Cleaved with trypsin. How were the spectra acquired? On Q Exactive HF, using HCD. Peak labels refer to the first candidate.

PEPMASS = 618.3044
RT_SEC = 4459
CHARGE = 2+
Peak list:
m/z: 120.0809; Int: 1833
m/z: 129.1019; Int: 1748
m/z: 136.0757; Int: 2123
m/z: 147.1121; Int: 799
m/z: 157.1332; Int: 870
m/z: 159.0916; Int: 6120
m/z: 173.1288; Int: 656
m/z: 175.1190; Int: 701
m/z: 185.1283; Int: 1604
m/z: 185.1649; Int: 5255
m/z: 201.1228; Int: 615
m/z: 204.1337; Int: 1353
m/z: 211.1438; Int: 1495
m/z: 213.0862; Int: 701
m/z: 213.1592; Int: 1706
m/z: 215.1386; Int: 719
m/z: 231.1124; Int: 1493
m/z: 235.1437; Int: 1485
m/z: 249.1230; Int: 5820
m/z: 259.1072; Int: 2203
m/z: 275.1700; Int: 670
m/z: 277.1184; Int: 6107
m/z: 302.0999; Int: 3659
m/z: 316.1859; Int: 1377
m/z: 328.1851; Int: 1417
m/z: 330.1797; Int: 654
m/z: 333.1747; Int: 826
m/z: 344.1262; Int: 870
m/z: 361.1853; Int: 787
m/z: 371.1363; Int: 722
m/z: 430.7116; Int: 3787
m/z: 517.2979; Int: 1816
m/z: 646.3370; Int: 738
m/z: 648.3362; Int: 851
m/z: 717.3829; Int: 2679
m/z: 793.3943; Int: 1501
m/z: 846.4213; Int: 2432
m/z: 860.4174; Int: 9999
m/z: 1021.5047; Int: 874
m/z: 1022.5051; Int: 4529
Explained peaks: 147.1121 [y1 +K], 275.1700 [y2 +Q], 517.2979 [y4 +IE], 648.3362 [y5 +M], 860.4174 [y7 +PD], 430.7116 [y7²⁺], 277.1184 [b2 +EF], 129.1019 [y1-H2O], 259.1072 [b2-H2O], 249.1230 [a2], 344.1262 [internal-PDM], 120.0809 [imm. F]
Top hit: EFVPDMIEQK (confidence 99%)
PTMs: none
Formula: C55H86N12O18S
Monoisotopic mass: 1234.5904 Da
Mass error: +3.1 ppm
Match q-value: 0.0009
Protein: Short-chain dehydrogenase (BSQ49_10045, A0A3Q8CAG1)
Species: Liquorilactobacillus hordei
Measured neutral mass: 1234.594 Da
Residues the ladder does not order: E1-F2, P4-D5, I7-E8